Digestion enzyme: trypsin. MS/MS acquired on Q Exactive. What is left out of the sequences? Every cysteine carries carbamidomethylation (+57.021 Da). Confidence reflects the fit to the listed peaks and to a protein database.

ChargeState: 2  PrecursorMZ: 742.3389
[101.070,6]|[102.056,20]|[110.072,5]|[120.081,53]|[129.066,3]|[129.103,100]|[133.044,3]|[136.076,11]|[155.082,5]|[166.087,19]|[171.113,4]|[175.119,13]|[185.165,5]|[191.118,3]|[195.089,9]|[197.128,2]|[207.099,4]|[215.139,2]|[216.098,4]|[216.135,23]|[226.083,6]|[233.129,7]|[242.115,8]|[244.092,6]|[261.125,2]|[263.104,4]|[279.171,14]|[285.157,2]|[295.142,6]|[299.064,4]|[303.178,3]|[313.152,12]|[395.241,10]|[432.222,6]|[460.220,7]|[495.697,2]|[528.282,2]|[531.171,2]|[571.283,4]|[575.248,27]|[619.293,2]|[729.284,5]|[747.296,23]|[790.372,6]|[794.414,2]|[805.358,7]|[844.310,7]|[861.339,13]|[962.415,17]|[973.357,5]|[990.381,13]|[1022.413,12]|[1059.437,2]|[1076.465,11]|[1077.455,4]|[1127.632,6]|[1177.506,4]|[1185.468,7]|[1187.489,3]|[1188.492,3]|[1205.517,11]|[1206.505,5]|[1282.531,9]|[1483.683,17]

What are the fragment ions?
Imm-E 102.056 | Imm-F 120.081 | y1 166.087 | int(GSA) 216.098 | b2 216.135 | int(PGS) 242.115 | y2 279.171 | int(PGSA) 313.152 | int(PGSAF) 460.220 | b6 528.282 | int(PGSAFD) 575.248 | b8 790.372 | b10 962.415 | b11-NH3 1059.437 | b11 1076.465 | b12-H2O 1187.489 | b12-NH3 1188.492 | b12 1205.517 | parent 1483.683

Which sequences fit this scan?
SKPGSAFDGDNELF
Confidence: 98%

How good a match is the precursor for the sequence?
Against the calculated m/z of 742.3386, the error is +0.4 ppm.

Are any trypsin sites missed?
The peptide contains none.